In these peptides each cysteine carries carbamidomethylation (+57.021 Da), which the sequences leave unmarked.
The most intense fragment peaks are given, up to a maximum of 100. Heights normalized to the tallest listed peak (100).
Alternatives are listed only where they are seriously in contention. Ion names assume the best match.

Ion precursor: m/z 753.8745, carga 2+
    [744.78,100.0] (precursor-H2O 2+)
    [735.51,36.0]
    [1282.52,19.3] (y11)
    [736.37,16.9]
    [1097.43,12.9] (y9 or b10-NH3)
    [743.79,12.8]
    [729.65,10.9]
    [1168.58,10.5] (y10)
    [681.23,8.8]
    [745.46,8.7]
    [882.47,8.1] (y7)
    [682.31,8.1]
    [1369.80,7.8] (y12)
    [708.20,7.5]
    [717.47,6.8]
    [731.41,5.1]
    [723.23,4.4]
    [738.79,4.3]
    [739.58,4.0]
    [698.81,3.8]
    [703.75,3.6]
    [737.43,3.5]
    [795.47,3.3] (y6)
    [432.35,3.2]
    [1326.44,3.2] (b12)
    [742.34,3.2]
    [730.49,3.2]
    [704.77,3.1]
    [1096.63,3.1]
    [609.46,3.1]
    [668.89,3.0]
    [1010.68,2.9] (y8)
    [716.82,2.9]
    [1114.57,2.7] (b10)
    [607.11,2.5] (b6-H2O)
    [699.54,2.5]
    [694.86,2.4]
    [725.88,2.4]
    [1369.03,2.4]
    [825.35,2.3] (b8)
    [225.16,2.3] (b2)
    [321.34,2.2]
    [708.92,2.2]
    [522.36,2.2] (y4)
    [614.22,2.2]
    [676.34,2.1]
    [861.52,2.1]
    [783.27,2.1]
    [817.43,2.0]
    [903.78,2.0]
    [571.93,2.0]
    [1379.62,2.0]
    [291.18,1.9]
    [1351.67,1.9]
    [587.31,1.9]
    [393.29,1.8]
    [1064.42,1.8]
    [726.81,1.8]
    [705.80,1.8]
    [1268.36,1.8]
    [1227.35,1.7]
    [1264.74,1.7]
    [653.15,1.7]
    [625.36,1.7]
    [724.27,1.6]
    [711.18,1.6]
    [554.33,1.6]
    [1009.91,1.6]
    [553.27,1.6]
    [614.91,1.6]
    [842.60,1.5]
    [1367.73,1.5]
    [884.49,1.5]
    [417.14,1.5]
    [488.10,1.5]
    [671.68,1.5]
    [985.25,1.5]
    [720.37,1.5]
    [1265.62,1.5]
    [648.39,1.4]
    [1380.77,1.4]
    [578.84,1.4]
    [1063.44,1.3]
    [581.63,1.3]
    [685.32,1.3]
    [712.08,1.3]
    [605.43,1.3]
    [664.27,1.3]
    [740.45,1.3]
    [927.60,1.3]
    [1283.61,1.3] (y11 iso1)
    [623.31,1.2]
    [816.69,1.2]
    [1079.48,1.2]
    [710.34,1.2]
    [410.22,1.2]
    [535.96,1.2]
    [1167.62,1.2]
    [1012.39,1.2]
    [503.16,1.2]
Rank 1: HSNASQSLCEIVR(+6)
Estimated confidence: very high
Modified residues: a heavy SILAC label on R13
Chemical formula: C54[13C]6H101N21O22S
Calculated monoisotopic mass: 1505.7352 Da
Mass error: -0.5 ppm
Bond coverage: 10 of 12
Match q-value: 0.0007
Source protein: Serine/threonine-protein phosphatase 6 regulatory subunit 3 (Ppp6r3, Q922D4)
Protein positions: 208-220
Neutral mass: 1505.734 Da

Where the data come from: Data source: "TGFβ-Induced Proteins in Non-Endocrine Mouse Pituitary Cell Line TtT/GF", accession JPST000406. Sample: Mus musculus. Conditions of this sample: strain: TtT/GF; material: cultured cells; silac mix: vehicle (light) and SB431542 TGFβ receptor I inhibitor (heavy); fraction: fraction 12. The protease used was trypsin. Note that the instrument was LTQ Orbitrap. Fragment masses are of low resolution, good to about 0.5 m/z.